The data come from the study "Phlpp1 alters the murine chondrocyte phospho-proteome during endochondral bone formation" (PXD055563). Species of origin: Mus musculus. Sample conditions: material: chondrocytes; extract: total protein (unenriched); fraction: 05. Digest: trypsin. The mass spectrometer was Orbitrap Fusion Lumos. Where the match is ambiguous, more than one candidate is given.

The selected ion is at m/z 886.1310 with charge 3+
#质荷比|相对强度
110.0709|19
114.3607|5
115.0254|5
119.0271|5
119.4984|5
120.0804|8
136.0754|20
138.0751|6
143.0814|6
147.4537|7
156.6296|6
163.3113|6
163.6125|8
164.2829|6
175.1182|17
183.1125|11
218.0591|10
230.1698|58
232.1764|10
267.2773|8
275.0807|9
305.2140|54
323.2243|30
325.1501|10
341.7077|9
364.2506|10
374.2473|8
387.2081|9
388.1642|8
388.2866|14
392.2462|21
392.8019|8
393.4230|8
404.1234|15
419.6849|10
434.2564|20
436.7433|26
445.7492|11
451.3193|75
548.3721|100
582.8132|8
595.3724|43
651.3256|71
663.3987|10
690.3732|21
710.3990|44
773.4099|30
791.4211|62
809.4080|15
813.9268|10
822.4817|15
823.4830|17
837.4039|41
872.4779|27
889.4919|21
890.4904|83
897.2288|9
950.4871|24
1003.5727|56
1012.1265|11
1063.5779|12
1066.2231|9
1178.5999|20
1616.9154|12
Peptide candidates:
1. (+304.21)-EQGATVLC(+57.02)GGEVYVPEDPK(+304.21) | almost certain
Modified residues: a TMTpro tag on the N-terminus, carbamidomethylation on C8 and a TMTpro tag on K19
Calculated mass: 2655.3711 Da
Precursor mass error: +0.0 ppm
Matched intensity: 46%
Organism: Mus musculus
Precursor neutral mass: 2655.371 Da
Peak annotations: 136.0754 -> imm(Y) | 218.0591 -> C(+57.02)G internal | 275.0807 -> C(+57.02)GG internal | 305.2140 -> whole tag | 388.1642 -> LC(+57.02)GG internal | 404.1234 -> C(+57.02)GGE internal | 434.2564 -> b_1 | 451.3193 -> y_1 | 548.3721 -> y_2 | 663.3987 -> y_3 | 690.3732 -> b_4 | 773.4099 -> b_5-H2O | 791.4211 -> b_5 | 872.4779 -> b_6-H2O | 889.4919 -> y_5 | 890.4904 -> b_6 | 1003.5727 -> b_7